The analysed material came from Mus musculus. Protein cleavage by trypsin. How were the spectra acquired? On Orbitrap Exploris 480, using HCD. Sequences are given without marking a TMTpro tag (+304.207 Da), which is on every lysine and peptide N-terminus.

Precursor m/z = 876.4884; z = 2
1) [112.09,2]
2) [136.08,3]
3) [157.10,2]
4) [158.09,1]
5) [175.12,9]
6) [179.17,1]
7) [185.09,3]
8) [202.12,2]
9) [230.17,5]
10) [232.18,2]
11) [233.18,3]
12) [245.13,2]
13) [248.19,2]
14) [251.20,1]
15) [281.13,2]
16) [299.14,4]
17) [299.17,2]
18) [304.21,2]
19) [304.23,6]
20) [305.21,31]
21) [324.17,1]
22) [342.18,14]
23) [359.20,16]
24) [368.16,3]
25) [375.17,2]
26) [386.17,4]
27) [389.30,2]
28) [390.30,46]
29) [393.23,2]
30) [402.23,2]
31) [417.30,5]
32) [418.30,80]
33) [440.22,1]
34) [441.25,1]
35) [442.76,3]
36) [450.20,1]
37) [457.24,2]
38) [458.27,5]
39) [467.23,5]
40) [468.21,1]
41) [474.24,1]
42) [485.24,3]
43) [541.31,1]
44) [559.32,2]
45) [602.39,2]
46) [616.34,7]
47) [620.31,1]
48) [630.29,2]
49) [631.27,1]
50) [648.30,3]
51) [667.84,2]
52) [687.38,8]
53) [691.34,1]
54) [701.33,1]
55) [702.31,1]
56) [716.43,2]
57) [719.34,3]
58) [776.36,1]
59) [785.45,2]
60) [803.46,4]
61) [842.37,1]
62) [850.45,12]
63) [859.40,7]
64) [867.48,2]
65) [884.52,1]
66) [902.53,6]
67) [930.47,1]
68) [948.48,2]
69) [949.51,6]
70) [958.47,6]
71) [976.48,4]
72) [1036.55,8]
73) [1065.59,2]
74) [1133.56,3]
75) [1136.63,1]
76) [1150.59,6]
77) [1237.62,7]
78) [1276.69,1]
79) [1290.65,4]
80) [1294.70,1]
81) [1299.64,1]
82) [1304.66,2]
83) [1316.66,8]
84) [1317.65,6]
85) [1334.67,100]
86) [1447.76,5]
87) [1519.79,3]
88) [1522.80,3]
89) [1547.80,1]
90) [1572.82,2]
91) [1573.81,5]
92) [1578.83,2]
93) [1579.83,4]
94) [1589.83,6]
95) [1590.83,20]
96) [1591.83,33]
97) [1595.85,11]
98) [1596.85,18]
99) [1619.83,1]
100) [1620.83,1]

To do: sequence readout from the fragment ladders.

For precursor m/z 876.4884 and charge 2+: neutral mass 1750.962 Da.

The y series goes from the C-terminus, and its starting value is water plus a proton (19.018):
y1 175.12: +156.10 = R
y3 359.20: +184.08 = a gap that fits P + S (order open)
y4 458.27: +99.07 = V
y5 559.32: +101.05 = T
y6 616.34: +57.02 = G
y7 687.38: +71.04 = A
y8 850.45: +163.07 = Y
y9 949.51: +99.06 = V
y10 1036.55: +87.04 = S
y11 1150.59: +114.04 = N
y12 1237.62: +87.03 = S
y13 1334.67: +97.05 = P
Spacing between the final y ion and MH+: 417.30 = L/I with the terminal +304.21

Beginning at a proton (1.007), read the b ions from the N-terminus:
b1 418.30: +417.29 = L/I with the terminal +304.21
b3 602.39: +184.09 = a gap that fits P + S (order open)
b4 716.43: +114.04 = N
b5 803.46: +87.03 = S
b6 902.53: +99.07 = V
b7 1065.59: +163.06 = Y
b8 1136.63: +71.04 = A
b10 1294.70: +158.07 = a gap that fits A + S, or G + T (order open)

These singly charged ions give only part of the sequence: LPSNSVYAGTV[184.08]R. L = Leu or Ile.

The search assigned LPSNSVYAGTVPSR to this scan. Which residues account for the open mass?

184.08: PS, 184.085 by calculation
Peptide mass: 1750.954 Da (calculated).

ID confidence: 99%
Explained peaks: y_1 at 175.12, y_3 at 359.20, y_4 at 458.27, y_5 at 559.32, y_6 at 616.34, y_7 at 687.38, y_8 at 850.45, y_9 at 949.51, y_10 at 1036.55, y_11 at 1150.59, y_12 at 1237.62, y_13 at 1334.67, y_13²⁺ at 667.84, b_1 at 418.30, b_3 at 602.39, b_4 at 716.43, b_5 at 803.46, b_6 at 902.53, b_7 at 1065.59, b_8 at 1136.63, b_10 at 1294.70, y_1-NH3 at 158.09, y_2-NH3 at 245.13, y_3-NH3 at 342.18, y_4-NH3 at 441.25, y_5-H2O at 541.31, y_11-NH3 at 1133.56, y_13-H2O at 1316.66, y_13-NH3 at 1317.65, b_5-H2O at 785.45, b_6-H2O at 884.52, b_10-H2O at 1276.69, a_1 at 390.30, precursor-H2O²⁺ at 867.48, int PS-CO at 157.10, int PS at 185.09, int PSN-H2O at 281.13, int PSN at 299.14, int PSNS at 386.17, int PSNSV at 485.24, int PSNSVY at 648.30, imm(R-NH3) at 112.09, imm(Y) at 136.08, tag ion at 305.21